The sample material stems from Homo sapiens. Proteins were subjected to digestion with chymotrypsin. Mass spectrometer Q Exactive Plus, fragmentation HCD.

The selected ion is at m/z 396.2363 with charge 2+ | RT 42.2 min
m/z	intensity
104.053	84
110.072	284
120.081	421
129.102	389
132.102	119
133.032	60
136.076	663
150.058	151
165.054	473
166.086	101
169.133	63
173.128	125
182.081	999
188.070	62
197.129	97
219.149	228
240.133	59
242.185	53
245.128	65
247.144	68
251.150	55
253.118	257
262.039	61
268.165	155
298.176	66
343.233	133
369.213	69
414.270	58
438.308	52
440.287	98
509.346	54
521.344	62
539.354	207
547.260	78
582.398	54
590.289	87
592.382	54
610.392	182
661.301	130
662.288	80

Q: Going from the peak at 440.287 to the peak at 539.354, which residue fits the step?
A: For a gap of 99.067, the match is valine (V), with residue mass 99.068.

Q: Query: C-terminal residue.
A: Tyrosine, written Y.

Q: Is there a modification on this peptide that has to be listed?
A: Nope.

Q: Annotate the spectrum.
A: [(136.076, "imm(Y)"), (169.133, "int. PV-CO"), (182.081, "y1"), (197.129, "int. PV"), (242.185, "b2"), (253.118, "y2"), (268.165, "int. PVA"), (298.176, "int. TPV"), (343.233, "b3"), (369.213, "int. TPVA"), (440.287, "b4"), (521.344, "b5-H2O"), (539.354, "b5"), (582.398, "a6"), (592.382, "b6-H2O"), (610.392, "b6")]

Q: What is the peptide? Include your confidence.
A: KLTPVAY (confidence 99%)

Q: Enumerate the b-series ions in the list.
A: b2, b3, b4, b5 and b6.

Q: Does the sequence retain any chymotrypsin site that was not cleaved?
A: Missed after L2; count 1.

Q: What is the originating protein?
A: 6-phosphofructo-2-kinase/fructose-2,6-bisphosphatase 1 (PFKFB1, P16118), residues 424 to 430 (other genes whose proteins hold it: 3).

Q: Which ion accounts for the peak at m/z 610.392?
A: The peak at m/z 610.392 is assigned to b6, which represents the first 6 residues (KLTPVA), charge 1+.